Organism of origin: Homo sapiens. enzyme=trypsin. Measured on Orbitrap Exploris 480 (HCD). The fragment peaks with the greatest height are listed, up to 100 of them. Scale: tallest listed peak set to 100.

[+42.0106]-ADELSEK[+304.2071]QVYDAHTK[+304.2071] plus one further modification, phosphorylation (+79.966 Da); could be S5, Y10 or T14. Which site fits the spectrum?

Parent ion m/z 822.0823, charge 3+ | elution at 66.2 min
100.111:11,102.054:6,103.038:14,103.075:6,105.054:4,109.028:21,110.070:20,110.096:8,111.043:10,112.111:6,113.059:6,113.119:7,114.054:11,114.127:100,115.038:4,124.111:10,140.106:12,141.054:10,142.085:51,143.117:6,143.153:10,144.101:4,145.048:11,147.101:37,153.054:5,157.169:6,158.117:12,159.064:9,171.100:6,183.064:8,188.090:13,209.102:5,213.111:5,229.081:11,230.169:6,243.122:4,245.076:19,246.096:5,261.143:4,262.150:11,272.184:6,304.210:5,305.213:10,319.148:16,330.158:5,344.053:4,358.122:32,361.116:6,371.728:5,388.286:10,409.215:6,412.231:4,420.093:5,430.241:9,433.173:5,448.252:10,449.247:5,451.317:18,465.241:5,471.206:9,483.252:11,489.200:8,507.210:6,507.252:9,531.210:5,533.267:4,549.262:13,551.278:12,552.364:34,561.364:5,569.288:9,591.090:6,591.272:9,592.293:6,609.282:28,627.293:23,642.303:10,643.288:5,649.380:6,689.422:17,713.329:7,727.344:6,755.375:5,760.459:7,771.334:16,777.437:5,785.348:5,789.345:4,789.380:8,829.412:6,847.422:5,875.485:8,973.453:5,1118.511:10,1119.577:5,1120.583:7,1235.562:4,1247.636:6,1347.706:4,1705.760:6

Ion evidence (y2 at 552.364, y3 at 689.422 and y5 at 875.485) fits Y10, not T14. On the basis of y6 at 1118.511, b7 at 1119.577 and b8 at 1247.636, the site that fits is Y10, not S5. The residue carrying it is Y10: [+42.0106]-ADELSEK[+304.2071]QVY[+79.9663]DAHTK[+304.2071].

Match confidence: 99%
Matched peaks: 102.05: imm(E) | 110.07: imm(H) | 114.05: b1 | 229.08: b2 | 305.21: tag ion | 358.12: b3 | 371.73: y4-H2O++ | 451.32: y1 | 471.21: b4 | 552.36: y2 | 689.42: y3 | 760.46: y4 | 875.49: y5 | 1118.51: y6 | 1119.58: b7 | 1120.58: b7 isotope | 1247.64: b8